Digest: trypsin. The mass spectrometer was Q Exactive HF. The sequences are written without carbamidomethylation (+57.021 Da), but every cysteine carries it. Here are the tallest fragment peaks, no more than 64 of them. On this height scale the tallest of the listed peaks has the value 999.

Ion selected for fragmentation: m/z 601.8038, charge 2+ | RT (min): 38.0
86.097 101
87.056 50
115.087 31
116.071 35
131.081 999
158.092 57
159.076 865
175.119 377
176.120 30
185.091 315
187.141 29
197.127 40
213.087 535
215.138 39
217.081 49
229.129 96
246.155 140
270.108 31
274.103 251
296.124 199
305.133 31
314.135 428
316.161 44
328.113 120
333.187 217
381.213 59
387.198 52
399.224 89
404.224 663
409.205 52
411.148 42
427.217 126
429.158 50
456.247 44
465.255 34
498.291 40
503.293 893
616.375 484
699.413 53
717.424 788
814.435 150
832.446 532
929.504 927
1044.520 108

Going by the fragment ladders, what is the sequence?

With m/z 601.8038 and charge 2+, the precursor has a neutral mass of 1201.593 Da.

y ions, from the C-terminus, starting at water plus a proton (19.018):
y1 175.119: +156.101 = R
y2 246.155: +71.036 = A
y3 333.187: +87.032 = S
y4 404.224: +71.037 = A
y5 503.293: +99.069 = V
y6 616.375: +113.082 = L/I
y7 717.424: +101.049 = T
y8 832.446: +115.022 = D
y9 929.504: +97.058 = P
y10 1044.520: +115.016 = D
From: last y ion; to: whole peptide (MH+); difference: 158.08 = possibly A + S, or G + T

With a proton (1.007) as the starting point, the b ladder from the N-terminus reads:
b2 159.076: +158.069 = possibly A + S, or G + T
b3 274.103: +115.027 = D

That gives [gap 158.069]DPDTLVASAR; these steps do not settle the rest. Leu and Ile weigh the same, so both are written L.

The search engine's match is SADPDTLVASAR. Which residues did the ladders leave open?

- SA: calculated 158.069, observed 158.069
Calculated mass 1201.594 Da; observed 1201.593 Da.

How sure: almost certain
Interpreted peaks:
86.097  L/I immonium
131.081  a2
158.092  y1-NH3
159.076  b2
175.119  y1
185.091  internal DP-CO
197.127  internal TL-H2O
213.087  internal DP
215.138  internal TL
217.081  internal DT
229.129  y2-NH3
246.155  y2
274.103  b3
296.124  internal PDT-H2O
314.135  internal PDT
316.161  y3-NH3
328.113  internal DPD
333.187  y3
387.198  y4-NH3
404.224  y4
427.217  internal PDTL
429.158  internal DPDT
456.247  y9-H2O++
465.255  y9++
503.293  y5
616.375  y6
699.413  y7-H2O
717.424  y7
814.435  y8-H2O
832.446  y8
929.504  y9
1044.520  y10